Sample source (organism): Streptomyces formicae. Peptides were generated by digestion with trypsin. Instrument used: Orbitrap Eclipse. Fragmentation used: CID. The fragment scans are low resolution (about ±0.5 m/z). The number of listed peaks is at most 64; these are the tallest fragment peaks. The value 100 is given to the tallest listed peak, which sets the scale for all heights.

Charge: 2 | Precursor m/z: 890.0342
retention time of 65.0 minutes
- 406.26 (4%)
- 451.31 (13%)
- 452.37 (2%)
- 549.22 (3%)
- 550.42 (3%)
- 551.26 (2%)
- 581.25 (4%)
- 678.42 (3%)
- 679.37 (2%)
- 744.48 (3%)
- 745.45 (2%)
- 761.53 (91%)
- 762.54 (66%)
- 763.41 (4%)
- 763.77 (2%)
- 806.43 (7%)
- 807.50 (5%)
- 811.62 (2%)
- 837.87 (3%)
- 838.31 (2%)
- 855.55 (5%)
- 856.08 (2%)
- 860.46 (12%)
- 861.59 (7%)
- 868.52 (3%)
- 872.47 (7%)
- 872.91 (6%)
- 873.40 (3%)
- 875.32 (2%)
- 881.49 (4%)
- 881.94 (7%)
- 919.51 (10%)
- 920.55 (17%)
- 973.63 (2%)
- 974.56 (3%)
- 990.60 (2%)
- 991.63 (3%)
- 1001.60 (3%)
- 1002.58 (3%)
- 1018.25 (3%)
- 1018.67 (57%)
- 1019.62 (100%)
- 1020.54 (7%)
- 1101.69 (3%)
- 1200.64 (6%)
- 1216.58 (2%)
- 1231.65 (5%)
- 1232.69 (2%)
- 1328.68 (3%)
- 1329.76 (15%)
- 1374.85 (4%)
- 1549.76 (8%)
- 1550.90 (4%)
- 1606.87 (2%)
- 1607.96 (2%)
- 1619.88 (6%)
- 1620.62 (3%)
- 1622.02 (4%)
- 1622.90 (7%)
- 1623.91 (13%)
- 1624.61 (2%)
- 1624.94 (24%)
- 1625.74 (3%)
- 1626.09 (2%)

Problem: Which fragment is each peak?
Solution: 406.26 [b1] | 451.31 [y1] | 452.37 [y1 isotope] | 550.42 [y2] | 678.42 [b4] | 744.48 [y4-NH3] | 761.53 [y4] | 806.43 [b5] | 860.46 [y5] | 861.59 [y5 isotope] | 919.51 [b6] | 973.63 [y6] | 990.60 [a7] | 1001.60 [b7-NH3] | 1018.67 [b7] | 1101.69 [y7] | 1328.68 [b10]

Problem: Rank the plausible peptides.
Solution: [TMTpro]-TGTNQLVPNVK[TMTpro]
ID confidence: very strong, 99%

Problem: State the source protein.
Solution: Uncharacterized protein (KY5_6637c, A0A291QJN8), residues 284 to 294.

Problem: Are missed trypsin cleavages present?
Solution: No.

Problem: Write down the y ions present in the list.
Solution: y1, y2, y4, y5, y6 and y7.